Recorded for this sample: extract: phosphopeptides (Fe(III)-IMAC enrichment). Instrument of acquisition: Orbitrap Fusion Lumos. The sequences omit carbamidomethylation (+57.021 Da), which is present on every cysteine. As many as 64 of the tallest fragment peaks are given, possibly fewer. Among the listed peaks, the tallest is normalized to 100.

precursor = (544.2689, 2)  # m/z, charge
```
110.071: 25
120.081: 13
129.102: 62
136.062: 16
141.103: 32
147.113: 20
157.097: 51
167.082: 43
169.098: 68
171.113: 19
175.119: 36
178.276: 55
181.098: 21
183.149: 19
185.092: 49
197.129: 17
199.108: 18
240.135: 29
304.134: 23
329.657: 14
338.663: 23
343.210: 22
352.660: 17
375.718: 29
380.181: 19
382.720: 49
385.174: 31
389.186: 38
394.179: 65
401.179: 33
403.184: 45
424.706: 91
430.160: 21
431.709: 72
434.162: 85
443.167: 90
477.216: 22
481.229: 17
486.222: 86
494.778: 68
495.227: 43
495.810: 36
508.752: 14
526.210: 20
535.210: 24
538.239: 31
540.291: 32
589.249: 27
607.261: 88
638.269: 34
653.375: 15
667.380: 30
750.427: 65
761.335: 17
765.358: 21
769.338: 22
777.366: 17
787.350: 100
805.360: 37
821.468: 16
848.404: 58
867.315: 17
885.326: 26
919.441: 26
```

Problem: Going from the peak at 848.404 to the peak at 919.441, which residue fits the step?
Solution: With a residue mass of 71.037, alanine (A) matches the gap of 71.037.

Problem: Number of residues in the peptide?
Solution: It has 11 residues.

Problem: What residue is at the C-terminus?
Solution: R, arginine.

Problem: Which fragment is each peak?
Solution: 175.12 (y1 +R); 343.21 (y3 +PA); 638.27 (y6 +GAS[Phospho]); 848.40 (y8 +PL); 424.71 (y8^2+); 919.44 (y9 +A); 508.75 (y10^2+ +P); 169.10 (b2 +AP); 240.14 (b3 +A); 540.29 (y6-98); 653.38 (y7-98); 750.43 (y8-98); 375.72 (y8-98^2+); 821.47 (y9-98); 141.10 (a2)

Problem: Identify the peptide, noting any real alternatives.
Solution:
  APAPLGAS[Phospho]PAR: 0.99

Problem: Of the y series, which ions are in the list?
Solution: y1, y3, y6, y8, y9 and y10.

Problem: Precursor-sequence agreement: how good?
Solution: Theoretical m/z 544.2684; mass error +0.9 ppm.

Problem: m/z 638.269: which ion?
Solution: At m/z 638.269: y6, corresponding to the last 6 residues (GASPAR), charge 1+.

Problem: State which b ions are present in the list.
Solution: b2 and b3.